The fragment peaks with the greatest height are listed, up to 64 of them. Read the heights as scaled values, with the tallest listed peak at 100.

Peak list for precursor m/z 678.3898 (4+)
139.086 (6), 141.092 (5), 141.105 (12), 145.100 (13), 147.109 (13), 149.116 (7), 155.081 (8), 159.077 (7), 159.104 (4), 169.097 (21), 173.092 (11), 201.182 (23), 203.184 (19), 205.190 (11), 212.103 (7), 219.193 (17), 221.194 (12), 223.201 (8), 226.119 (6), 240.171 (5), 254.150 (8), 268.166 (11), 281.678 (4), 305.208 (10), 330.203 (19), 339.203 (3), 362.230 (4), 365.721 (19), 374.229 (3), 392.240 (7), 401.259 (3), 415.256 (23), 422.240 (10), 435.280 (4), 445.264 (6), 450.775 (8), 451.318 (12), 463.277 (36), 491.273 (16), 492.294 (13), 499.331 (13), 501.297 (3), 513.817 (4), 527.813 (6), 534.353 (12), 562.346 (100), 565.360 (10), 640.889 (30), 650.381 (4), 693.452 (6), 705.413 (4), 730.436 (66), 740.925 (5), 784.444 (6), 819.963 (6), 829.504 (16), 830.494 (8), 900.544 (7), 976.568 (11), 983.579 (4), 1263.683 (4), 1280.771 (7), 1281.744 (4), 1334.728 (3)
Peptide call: (itraq8)-SAVPAVATAASAEPADK(itraq8)NK(itraq8)
Probability: 99%
Could also be: none
Mods: an iTRAQ 8-plex tag on the N-terminus, an iTRAQ 8-plex tag on K17 and an iTRAQ 8-plex tag on K19 | Calculated mass: 2709.5429 Da | Order not shown by the fragments: P4-A5, T8-A9, P14-D16
Annotated peaks:
562.346: b3
730.436: b5
463.277: b2
640.889: y6(2+)
169.097: internal PA
829.504: b6
499.331: y3(2+)
451.318: y1
534.353: a3
268.166: internal AVP
173.092: internal AT
305.208: whole tag
565.360: y2
155.081: internal AT-18
392.240: b1
159.077: internal AS
900.544: b7
1280.771: y6
445.264: b2-18
784.444: y9(2+)
819.963: y10(2+)
740.925: y8(2+)
435.280: a2
705.413: y7(2+)
983.579: b8-18
339.203: internal AVPA

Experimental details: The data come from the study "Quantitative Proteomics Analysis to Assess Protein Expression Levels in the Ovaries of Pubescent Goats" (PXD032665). Sample: Capra hircus. Sample conditions: strain: Anhui white goat; material: ovary; itraq mix: prepubertal and pubertal ovaries. Digestion enzyme: trypsin. Run on Q Exactive HF.